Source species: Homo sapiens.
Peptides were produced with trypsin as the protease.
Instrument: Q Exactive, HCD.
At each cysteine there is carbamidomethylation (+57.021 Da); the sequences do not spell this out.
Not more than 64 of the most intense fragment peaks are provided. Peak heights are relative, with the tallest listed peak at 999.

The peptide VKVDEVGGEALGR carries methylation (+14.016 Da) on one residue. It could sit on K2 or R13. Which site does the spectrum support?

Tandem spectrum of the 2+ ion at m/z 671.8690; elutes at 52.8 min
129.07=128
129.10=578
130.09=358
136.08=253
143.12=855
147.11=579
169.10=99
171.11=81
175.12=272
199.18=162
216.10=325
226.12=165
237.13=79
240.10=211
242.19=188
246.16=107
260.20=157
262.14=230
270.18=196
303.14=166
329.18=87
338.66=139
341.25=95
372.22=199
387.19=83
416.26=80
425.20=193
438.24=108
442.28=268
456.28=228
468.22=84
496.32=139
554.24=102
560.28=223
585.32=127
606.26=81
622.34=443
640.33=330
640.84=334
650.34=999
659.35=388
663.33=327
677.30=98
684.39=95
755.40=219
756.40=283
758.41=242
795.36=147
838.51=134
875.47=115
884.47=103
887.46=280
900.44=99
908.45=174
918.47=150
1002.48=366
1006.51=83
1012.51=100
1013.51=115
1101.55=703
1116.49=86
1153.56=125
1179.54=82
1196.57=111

The signal assigned to y7 at 659.35, y10 at 1002.48 and y11 at 1101.55 is compatible with K2 and not with R13. The position is K2, as in VK(me)VDEVGGEALGR.

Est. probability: 0.90
Explained peaks: y1 175.12; b2 242.19; b3 341.25; y4 416.26; b4 456.28; b5 585.32; y12++ 622.34; y7 659.35; b6 684.39; y8 758.41; y9 887.46; y10 1002.48; y11 1101.55